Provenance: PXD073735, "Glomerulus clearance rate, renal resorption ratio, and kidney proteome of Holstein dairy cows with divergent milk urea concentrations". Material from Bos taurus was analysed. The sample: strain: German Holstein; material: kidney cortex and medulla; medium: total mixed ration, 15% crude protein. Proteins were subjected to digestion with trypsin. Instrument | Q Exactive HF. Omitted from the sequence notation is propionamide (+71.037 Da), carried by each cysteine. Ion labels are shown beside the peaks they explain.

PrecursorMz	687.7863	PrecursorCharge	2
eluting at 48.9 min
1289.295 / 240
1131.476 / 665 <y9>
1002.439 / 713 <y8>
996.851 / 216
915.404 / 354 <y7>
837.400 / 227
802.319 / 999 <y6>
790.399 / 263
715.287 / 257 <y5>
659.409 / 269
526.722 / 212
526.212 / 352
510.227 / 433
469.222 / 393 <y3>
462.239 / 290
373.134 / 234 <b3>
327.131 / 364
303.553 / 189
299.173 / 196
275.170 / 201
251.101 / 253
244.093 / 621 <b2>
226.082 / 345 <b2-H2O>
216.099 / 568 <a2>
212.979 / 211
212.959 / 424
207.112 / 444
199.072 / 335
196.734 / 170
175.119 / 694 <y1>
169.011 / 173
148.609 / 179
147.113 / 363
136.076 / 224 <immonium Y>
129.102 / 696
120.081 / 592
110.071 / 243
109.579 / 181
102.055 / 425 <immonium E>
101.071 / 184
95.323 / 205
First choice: NEESLSMDYMR [high]
Formula: C55H87N15O22S2
Theoretical neutral mass: 1373.5592 Da
Cleavages seen: 7 of 10
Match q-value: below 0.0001
Protein's organism: Bos taurus
Stretches of unproven order: N1-E2, M7-D8, Y9-M10